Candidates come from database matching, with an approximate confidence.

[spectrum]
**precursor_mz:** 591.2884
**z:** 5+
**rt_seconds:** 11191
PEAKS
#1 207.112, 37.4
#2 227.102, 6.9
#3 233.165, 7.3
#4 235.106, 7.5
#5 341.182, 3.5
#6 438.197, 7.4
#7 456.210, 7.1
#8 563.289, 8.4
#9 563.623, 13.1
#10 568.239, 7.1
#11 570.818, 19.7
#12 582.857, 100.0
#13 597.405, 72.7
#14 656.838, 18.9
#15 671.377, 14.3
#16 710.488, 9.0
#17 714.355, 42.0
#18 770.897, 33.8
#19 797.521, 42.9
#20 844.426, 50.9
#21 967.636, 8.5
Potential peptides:
  SFFDAPEIDGSVFIDGDHGFKPGDKVR: 90%
PTMs: none
Elemental formula: C134H194N34O42
Calculated monoisotopic mass: 2951.4090 Da
Share of listed intensity explained: 50%
Bond coverage: 8 of 26
Neutral mass: 2951.406 Da
Annotated peaks:
| m/z | ion |
|---|---|
| 844.426 | y15(2+) |
| 714.355 | y13(2+) |
| 207.112 | a2 |
| 770.897 | y14(2+) |
| 570.818 | y10(2+) |
| 656.838 | y12(2+) |
| 671.377 | y6 |
| 563.623 | y15(3+) isotope |
| 563.289 | y15(3+) |
| 235.106 | b2 |
| 568.239 | b5 |
| 227.102 | int PE |

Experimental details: Origin (species): Pseudomonas putida KT2440. Experimental condition: strain: PaW85 (KT2440 isogenic); material: whole cells; genotype: truA deletion; medium: M9 glucose + casamino acids; time: mid-log phase. Peptides were generated by digestion with trypsin. Instrument: LTQ Orbitrap XL.